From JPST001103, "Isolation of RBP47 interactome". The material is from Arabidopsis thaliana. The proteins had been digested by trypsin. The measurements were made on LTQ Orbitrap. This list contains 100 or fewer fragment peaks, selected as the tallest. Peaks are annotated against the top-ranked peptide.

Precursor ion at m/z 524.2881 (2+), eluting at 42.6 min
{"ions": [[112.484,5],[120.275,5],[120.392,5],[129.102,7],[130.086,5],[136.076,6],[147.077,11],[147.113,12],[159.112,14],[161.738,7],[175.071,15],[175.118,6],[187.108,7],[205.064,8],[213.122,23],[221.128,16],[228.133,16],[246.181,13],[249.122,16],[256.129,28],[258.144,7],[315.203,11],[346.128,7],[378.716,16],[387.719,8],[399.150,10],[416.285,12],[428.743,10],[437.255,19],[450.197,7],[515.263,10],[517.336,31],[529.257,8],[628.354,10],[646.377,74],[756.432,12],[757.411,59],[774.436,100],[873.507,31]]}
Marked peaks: y1 +K (147.113) | y2 +V (246.181) | y4 +GL (416.285) | y5 +T (517.336) | y6 +E (646.377) | y7 +Q (774.436) | y7²⁺ (387.719) | y8 +V (873.507) | y8²⁺ (437.255) | b2 +SS (175.071) | y1-H2O (129.102) | y1-NH3 (130.086) | y7-H2O (756.432) | y7-NH3 (757.411) | y7-H2O²⁺ (378.716) | y8-NH3²⁺ (428.743) | b3-H2O (256.129) | a2 (147.077) | int SV-CO (159.112) | int SV (187.108) | int VQ (228.133)
Interpretation: SSVQETGLVK, probability 0.99
PTMs: none | Formula: C44H78N12O17 | Monoisotopic mass: 1046.5608 Da | Mass error: +0.8 ppm | Share of listed intensity explained: 75% | Backbone bonds with an ion: 7 of 9 | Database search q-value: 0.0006 | Measured neutral mass: 1046.562 Da | Order not shown by the fragments: G7-L8